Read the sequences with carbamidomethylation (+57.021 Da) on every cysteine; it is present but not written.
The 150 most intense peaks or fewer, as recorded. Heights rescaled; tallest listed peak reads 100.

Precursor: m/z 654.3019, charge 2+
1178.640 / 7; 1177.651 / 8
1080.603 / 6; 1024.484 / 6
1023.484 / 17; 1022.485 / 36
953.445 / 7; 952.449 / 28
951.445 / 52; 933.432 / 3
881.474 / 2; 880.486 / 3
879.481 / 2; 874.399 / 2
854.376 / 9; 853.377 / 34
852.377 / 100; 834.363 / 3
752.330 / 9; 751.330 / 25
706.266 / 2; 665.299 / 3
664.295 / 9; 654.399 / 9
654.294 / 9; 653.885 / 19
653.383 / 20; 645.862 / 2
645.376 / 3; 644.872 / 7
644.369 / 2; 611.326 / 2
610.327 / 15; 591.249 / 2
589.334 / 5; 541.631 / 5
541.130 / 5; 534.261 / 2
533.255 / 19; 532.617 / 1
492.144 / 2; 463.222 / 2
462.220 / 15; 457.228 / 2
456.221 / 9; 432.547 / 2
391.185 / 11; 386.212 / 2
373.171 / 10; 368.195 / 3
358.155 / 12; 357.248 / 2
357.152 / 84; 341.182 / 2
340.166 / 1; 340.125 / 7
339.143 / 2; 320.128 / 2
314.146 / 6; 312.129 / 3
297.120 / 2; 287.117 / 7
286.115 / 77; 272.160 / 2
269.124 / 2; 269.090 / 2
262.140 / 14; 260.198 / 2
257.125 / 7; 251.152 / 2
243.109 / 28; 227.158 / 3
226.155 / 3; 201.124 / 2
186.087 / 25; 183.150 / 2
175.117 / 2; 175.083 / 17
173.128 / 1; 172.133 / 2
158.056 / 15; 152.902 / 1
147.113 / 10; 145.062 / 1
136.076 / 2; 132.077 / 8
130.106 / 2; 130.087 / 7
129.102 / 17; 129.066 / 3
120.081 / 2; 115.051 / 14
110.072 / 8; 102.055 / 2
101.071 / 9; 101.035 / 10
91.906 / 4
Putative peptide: [+43.0058]-GGQAVTSMAAEDK
Posterior probability: 0.99
Other candidates: none
Elemental formula: C51H86N16O22S; Monoisotopic mass: 1306.5823 Da; Matched intensity: 74%; Source protein: Zinc finger protein 646 (ZNF646, O15015); Protein's organism: Homo sapiens
Identified fragments: 101.035 [b1]; 101.071 [Q immonium]; 102.055 [E immonium]; 129.102 [y1-H2O]; 130.087 [y1-NH3]; 130.106 [y1-H2O M+1]; 147.113 [y1]; 158.056 [b2]; 173.128 [internal VT-CO]; 186.087 [internal GQ]; 201.124 [internal VT]; 257.125 [internal GQA]; 262.140 [y2]; 269.090 [b3-NH3]; 272.160 [internal AVT]; 286.115 [b3]; 287.117 [b3 M+1]; 320.128 [internal TSM]; 339.143 [b4-H2O]; 340.125 [b4-NH3]; 357.152 [b4]; 358.155 [b4 M+1]; 373.171 [y3-H2O]; 391.185 [y3]; 456.221 [b5]; 457.228 [b5 M+1]; 462.220 [y4]; 463.222 [y4 M+1]; 533.255 [y5]; 534.261 [y5 M+1]; 654.294 [parent^2]; 664.295 [y6]; 665.299 [y6 M+1]; 751.330 [y7]; 752.330 [y7 M+1]; 834.363 [y8-H2O]; 852.377 [y8]; 853.377 [y8 M+1]; 854.376 [y8 M+2]; 933.432 [y9-H2O]; 951.445 [y9]; 952.449 [y9 M+1]; 953.445 [y9 M+2]; 1022.485 [y10]; 1023.484 [y10 M+1]; 1024.484 [y10 M+2]

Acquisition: Sample organism: Homo sapiens. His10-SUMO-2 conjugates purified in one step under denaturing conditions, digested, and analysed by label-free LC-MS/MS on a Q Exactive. Sample details: strain: U2OS; treatment: hydroxyurea; time: 24 h; extract: His10-SUMO-2 conjugate purification (denaturing). Protein cleavage by trypsin. Fragmentation = HCD.